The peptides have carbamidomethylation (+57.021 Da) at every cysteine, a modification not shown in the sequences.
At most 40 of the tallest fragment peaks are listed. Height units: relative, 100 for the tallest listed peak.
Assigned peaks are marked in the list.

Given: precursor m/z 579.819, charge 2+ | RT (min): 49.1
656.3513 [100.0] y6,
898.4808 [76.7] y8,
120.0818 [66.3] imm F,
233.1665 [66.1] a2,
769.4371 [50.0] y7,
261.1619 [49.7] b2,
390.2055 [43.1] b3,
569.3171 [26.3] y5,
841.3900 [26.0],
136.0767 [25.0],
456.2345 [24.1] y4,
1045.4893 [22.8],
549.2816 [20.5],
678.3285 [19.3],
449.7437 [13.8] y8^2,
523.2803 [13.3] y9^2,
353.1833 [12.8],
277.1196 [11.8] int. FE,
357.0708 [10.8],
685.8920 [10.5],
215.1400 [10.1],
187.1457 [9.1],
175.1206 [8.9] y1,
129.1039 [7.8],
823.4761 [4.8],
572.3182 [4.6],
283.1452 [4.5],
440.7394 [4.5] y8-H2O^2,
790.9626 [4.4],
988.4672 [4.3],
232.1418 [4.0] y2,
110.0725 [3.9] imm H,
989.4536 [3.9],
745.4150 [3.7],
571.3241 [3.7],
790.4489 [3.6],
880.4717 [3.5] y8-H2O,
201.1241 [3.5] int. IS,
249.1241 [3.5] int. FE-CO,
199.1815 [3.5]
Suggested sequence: LFEISLSHGR - high
Modifications: none | Intensity explained: 73% | Protein's organism: Homo sapiens | Neutral mass: 1157.623 Da | Stretches of unproven order: S7-H8

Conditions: In terms of species, the sample is from Homo sapiens. Fragmentation mode: HCD.